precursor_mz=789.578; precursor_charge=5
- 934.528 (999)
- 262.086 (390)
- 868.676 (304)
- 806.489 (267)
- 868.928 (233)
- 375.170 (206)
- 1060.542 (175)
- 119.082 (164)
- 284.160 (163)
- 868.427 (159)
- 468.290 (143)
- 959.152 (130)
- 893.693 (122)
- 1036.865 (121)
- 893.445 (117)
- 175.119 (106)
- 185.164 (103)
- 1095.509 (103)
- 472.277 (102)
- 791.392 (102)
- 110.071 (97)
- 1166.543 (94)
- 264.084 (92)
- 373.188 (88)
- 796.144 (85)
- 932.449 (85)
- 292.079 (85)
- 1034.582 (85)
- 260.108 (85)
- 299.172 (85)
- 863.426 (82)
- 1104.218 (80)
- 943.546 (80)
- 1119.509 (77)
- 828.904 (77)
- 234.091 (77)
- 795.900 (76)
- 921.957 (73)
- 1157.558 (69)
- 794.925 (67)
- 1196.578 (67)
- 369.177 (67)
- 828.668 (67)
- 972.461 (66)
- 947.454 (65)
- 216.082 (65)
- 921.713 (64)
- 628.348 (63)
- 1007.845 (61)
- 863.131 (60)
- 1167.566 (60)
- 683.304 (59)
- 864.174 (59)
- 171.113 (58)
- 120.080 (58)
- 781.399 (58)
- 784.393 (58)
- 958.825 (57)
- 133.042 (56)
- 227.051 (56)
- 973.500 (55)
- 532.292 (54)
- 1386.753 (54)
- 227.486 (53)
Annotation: y(1) (175.119), y(4) (468.290), y(7) (806.489), y(8) (943.546), y(8)++ (472.277), y(14)++ (794.925), y(24)+++ (958.825), y(25)+++ (1007.845), y(26)+++ (1036.865), y(27)+++ (1060.542), y(28)+++ (1104.218), y(29)+++ (1157.558), b(2) (262.086), b(3) (375.170), y(12)-H2O (1386.753), a(2) (234.091), H immonium (110.071), F immonium (120.080), C(cam) immonium (133.042), y(24)+++ isotope (959.152)
Best match: TC(+57.02)LVC(+57.02)MASFC(+57.02)QEHLRPHLDSPAFQDHPLQPPVR
Assignment confidence: strong
Formula: C171H263N51O49S4; Calculated mass: 3942.8539 Da; Intensity explained: 33%; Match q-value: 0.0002

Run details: Taxon: Bos taurus. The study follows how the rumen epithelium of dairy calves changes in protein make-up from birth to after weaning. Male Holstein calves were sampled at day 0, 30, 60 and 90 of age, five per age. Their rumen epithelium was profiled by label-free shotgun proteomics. Sample conditions: strain: Holstein; material: rumen epithelium. Protease used: trypsin. Instrument = Q Exactive HF; fragmentation = HCD.